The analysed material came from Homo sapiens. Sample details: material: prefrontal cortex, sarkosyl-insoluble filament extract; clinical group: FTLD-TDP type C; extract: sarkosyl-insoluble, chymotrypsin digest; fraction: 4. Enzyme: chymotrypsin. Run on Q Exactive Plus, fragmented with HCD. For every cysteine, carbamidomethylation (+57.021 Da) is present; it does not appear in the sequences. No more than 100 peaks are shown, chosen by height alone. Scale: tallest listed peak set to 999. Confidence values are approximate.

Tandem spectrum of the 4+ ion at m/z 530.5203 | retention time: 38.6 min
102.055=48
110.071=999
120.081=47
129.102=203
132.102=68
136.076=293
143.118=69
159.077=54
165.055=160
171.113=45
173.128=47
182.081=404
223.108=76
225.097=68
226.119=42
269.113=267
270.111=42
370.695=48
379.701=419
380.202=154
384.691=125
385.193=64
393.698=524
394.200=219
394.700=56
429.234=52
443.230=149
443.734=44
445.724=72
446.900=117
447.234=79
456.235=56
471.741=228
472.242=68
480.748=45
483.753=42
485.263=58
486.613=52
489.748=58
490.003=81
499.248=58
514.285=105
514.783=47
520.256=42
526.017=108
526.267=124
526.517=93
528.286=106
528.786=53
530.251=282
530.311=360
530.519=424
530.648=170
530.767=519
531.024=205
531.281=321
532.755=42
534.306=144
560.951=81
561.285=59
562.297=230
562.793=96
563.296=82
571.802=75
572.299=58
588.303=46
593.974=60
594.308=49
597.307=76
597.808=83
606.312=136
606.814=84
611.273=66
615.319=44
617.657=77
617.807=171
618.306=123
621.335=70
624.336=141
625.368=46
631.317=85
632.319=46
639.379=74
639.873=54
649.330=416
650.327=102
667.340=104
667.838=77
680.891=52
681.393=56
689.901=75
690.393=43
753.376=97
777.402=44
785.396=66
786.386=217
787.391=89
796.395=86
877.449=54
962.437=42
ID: RIYESHVGISSHEGKVASY
Conf.: 99%
Next best: none in contention
PTMs: none; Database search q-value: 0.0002; Protein: 1,4-alpha-glucan-branching enzyme (GBE1, Q04446); Protein positions: 198-216; Protein's organism: Homo sapiens
Peaks accounted for: imm(H) = 110.071, b6++ = 393.698, precursor++++ iso1 = 530.767, precursor++++ = 530.519, b5+ = 649.330, y1+ = 182.081, imm(Y) = 136.076, y2+ = 269.113, b4+ = 562.297, b8++ = 471.741, b6++ iso1 = 394.200, b6+ = 786.386, y12++ = 617.807, b7++ = 443.230, a4+ = 534.306, y6+ = 624.336, b11-H2O++ = 606.312, b6-H2O++ = 384.691, precursor-NH3++++ = 526.267, y12++ iso1 = 618.306, precursor-H2O++++ = 526.017, b9++ = 528.286, y13++ = 667.340, y7+ = 753.376, precursor-NH3++++ iso1 = 526.517, b6+ iso1 = 787.391, b5-H2O+ = 631.317, b11-H2O++ iso1 = 606.814, b4+ iso1 = 563.296, b15+++ = 560.951, b17+++ = 617.657, y13++ iso1 = 667.838, b10++ = 571.802, y8++ = 445.724, a5+ = 621.335, internal-GI-CO = 143.118, b8++ iso1 = 472.242, internal-SH = 225.097, b6-H2O++ iso1 = 385.193, b16+++ = 593.974, b15+++ iso1 = 561.285, b13+++ = 499.248, b10++ iso1 = 572.299, b6++ iso2 = 394.700, b12+++ = 456.235, internal-AS = 159.077, b9++ iso1 = 528.786, b16+++ iso1 = 594.308, imm(E) = 102.055, b5-H2O+ iso1 = 632.319, internal-GI = 171.113, b7++ iso1 = 443.734, b11++ = 615.319, y10++ = 532.755